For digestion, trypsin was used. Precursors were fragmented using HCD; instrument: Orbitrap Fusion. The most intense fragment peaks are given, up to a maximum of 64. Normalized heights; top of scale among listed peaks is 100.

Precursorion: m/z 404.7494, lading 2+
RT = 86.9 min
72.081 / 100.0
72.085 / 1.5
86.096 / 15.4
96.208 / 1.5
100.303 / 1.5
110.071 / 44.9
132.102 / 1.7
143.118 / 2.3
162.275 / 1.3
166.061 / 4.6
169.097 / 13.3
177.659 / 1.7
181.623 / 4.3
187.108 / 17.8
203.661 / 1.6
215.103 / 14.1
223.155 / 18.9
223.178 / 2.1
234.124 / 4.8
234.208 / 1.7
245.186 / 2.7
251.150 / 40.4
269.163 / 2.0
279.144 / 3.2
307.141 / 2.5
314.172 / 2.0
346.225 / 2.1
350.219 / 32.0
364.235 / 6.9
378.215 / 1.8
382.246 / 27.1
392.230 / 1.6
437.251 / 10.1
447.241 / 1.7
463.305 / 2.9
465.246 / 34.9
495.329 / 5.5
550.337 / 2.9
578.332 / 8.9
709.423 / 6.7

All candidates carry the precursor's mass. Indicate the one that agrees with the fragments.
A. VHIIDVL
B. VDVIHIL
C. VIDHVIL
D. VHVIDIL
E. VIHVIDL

B, namely VDVIHIL. The number of matched b and y ions is 5 for A, 7 for B, 4 for C, 3 for D and 3 for E.

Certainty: 0.99
Identified fragments:
72.081  imm(V)
86.096  imm(L/I)
110.071  imm(H)
132.102  y1
187.108  a2
215.103  b2
223.155  internal IH-CO
245.186  y2
251.150  internal IH
314.172  b3
350.219  internal VIH
364.235  y3-H2O
382.246  y3
463.305  internal VIHI
465.246  internal DVIH
495.329  y4
709.423  y6